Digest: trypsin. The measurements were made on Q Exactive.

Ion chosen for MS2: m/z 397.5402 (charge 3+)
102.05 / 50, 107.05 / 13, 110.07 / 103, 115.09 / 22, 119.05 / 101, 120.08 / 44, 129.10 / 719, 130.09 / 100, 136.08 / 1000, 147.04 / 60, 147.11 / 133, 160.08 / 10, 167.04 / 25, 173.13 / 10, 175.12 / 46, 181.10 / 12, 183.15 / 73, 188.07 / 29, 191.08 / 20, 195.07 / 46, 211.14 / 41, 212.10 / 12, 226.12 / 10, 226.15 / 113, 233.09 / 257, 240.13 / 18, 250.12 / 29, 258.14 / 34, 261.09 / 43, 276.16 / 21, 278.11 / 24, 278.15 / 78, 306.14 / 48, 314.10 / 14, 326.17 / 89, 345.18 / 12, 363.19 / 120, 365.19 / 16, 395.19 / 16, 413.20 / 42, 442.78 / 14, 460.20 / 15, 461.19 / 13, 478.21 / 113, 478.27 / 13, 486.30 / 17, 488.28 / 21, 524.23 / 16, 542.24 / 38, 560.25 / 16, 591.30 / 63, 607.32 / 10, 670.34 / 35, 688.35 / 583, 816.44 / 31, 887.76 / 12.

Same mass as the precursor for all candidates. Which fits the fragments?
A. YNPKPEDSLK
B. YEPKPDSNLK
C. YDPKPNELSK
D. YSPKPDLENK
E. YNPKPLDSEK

E.

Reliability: very strong, 99%
Ions assigned: Y immonium at 136.08, y_1-H2O at 129.10, y_6 at 688.35, y_1 at 147.11, y_3 at 363.19, PK internal at 226.15, y_4 at 478.21, y_1-NH3 at 130.09, PLD internal at 326.17, PL-CO internal at 183.15, y_5 at 591.30, E immonium at 102.05, b_2-NH3 at 261.09, PLDS internal at 413.20, PL internal at 211.14, PLDSE internal at 542.24, y_6-H2O at 670.34, y_2-H2O at 258.14, y_7 at 816.44, a_2 at 250.12, b_2 at 278.11, y_2 at 276.16, y_4-H2O at 460.20, y_4-NH3 at 461.19, NP internal at 212.10, y_3-H2O at 345.18